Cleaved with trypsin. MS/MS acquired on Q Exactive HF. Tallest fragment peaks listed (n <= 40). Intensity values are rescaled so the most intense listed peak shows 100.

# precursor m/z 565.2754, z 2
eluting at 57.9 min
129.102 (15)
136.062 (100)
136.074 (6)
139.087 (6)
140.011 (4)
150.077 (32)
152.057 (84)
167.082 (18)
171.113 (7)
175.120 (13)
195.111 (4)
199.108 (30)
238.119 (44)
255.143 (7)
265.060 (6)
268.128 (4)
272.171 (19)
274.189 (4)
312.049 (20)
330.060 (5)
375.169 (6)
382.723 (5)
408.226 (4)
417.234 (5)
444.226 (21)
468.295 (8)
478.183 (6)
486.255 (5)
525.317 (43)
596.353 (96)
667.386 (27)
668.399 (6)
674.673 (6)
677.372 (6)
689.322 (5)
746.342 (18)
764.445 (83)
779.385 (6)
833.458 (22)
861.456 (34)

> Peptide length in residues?
The peptide has 11 residues.

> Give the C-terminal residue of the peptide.
The residue is arginine (R).

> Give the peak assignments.
y1+ +R (175.120) | y2+ +P (272.171) | y4+ +PV (468.295) | y5+ +G (525.317) | y6+ +A (596.353) | y7+ +A (667.386) | y8+ +P (764.445) | y8++ (382.723) | b2+ +TP (199.108) | y2-NH3+ (255.143) | y9-H3PO4+ (833.458) | y9-H3PO4++ (417.234) | b3-H3PO4+ (268.128) | a2+ (171.113) | internal PS(+79.97) (265.060)

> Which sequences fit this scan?
* TPS(+79.97)PAAGPVPR | 99%

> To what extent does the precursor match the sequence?
m/z calculated: 565.2737. Resulting error: +3.0 ppm.

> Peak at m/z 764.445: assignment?
The signal at m/z 764.445 is annotated y8+: the last 8 residues (PAAGPVPR), charge 1+.